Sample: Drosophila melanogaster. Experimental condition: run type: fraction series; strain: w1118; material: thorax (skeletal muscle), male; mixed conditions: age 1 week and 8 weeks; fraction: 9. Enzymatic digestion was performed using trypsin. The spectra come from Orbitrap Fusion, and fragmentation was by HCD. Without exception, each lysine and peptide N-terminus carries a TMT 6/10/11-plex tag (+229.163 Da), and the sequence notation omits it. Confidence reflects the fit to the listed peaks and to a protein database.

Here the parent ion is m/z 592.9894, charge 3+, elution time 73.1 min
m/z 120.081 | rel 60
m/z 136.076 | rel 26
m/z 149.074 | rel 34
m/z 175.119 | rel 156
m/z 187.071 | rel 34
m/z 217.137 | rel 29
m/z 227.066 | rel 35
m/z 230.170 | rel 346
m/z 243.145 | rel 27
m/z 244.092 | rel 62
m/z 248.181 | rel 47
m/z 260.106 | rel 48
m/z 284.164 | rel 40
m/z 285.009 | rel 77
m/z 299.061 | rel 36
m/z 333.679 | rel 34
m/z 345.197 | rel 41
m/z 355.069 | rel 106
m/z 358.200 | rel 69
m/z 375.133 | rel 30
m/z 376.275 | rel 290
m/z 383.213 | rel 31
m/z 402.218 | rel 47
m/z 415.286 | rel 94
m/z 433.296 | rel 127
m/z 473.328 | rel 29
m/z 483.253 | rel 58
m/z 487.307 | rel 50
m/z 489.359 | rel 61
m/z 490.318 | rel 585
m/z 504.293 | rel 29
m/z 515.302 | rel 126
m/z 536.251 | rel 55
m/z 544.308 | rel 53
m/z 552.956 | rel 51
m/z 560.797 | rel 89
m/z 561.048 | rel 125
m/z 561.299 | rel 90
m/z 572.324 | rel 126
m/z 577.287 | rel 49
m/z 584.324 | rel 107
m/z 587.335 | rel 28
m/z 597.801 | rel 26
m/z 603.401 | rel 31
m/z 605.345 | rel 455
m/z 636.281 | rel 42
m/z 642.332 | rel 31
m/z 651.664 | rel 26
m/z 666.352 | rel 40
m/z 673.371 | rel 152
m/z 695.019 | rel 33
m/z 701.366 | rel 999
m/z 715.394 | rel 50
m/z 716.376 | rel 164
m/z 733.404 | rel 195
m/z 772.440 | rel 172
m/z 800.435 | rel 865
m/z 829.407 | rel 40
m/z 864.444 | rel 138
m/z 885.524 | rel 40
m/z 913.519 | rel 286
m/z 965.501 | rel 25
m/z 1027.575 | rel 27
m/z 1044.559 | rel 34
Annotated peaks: {"y1 +K": 376.275, "y2 +G": 433.296, "y3 +G": 490.318, "y4 +D": 605.345, "y5 +Q": 733.404, "y6 +M": 864.444, "b1 +D": 345.197, "b2 +G": 402.218, "b3 +I": 515.302, "b4 +G": 572.324, "b5 +E": 701.366, "b6 +V": 800.435, "b7 +I": 913.519, "b8 +M": 1044.559, "y2-H2O": 415.286, "y4-H2O": 587.335, "y5-H2O": 715.394, "y5-NH3": 716.376, "y5-H2O++": 358.200, "a3": 487.307, "a5": 673.371, "a6": 772.440, "a7": 885.524, "GE internal": 187.071, "QD internal": 244.092, "MQ internal": 260.106, "MQD internal": 375.133, "tag ion": 230.170}
Assignment: DGIGEVIMQDGGK
Match probability: 99%
Mods: only the fixed ones
Formula: C70[13C]8H131N17[15N]2O25S
Monoisotopic mass: 1775.9493 Da
Error: -1.7 ppm
Share of listed intensity explained: 75%
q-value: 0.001
Protein match: Intermembrane lipid transfer protein Vps13 (Vps13, A1Z713)
Protein positions: 2616-2628
Taxon: Drosophila melanogaster
Neutral mass: 1775.946 Da
Order not shown by the fragments: none